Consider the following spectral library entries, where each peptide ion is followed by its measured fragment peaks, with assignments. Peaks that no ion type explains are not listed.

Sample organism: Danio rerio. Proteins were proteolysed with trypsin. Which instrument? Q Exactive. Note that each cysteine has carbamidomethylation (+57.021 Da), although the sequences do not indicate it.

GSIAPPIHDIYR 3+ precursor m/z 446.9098
913.49,91 [y7]
816.44,18 [y6]
703.35,44 [y5]
566.29,23 [y4]
505.77,100 [y8^2+]
457.25,44 [y7^2+]
451.27,22 [y3]
408.72,7 [y6^2+]
352.18,32 [y5^2+]
338.18,6 [y2]
308.20,6 [internal PPI]
258.14,10 [b3]
240.13,31 [b3-18]
201.12,9 [internal SI]
185.13,6 [internal IA]
175.12,25 [y1]
173.13,14 [internal SI-28]
169.10,14 [internal AP]
157.13,11 [internal IA-28]
145.06,9 [b2]
141.10,34 [internal AP-28]
136.08,25 [Imm-Y]
117.07,10 [a2]
110.07,19 [Imm-H]
Posterior probability: 99%

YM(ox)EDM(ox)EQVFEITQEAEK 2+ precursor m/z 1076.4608
1450.70,21 [y12]
1321.66,34 [y11]
1304.63,10 [y11-17]
1193.60,36 [y10]
1094.53,100 [y9]
959.31,12 [b7]
947.47,42 [y8]
818.43,56 [y7]
767.25,10 [b6-64]
705.34,97 [y6]
604.30,21 [y5]
587.26,12 [y5-17]
555.17,10 [b4]
476.23,27 [y4]
392.11,18 [internal M(ox)ED]
374.10,15 [internal M(ox)ED-18]
347.19,36 [y3]
311.11,27 [b2]
276.15,11 [y2]
258.14,13 [y2-18]
247.11,16 [b2-64]
Posterior probability: 99%

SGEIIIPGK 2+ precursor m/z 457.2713
640.44,5 [y6]
527.35,8 [y5]
414.27,14 [y4]
387.19,9 [b4]
359.19,7 [a4]
301.19,100 [y3]
283.17,5 [y3-18]
274.10,32 [b3]
246.11,4 [a3]
227.18,7 [internal II]
211.14,3 [internal IP]
204.13,12 [y2]
199.18,6 [internal II-28]
187.07,7 [internal GE]
155.08,3 [internal PG]
147.11,17 [y1]
145.06,26 [b2]
130.09,8 [y1-17]
129.10,19 [y1-18]
117.07,11 [a2]
102.06,26 [Imm-E]
86.10,94 [Imm-L/I]
84.08,13 [Imm-K-17]
84.04,15 [Imm-E-18]
70.07,43 [Imm-P]
Posterior probability: 99%

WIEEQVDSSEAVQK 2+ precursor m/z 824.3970
1348.61,36 [y12]
1219.58,28 [y11]
1090.53,13 [y10]
1073.51,14 [y10-17]
962.48,32 [y9]
863.41,35 [y8]
748.38,26 [y7]
661.35,14 [y6]
445.27,11 [y4]
429.21,12 [b3]
374.24,12 [y3]
300.17,19 [b2]
275.17,16 [y2]
272.18,100 [a2]
258.14,24 [y2-17]
159.09,14 [Imm-W]
147.11,35 [y1]
130.09,17 [y1-17]
129.10,49 [y1-18]
Posterior probability: 99%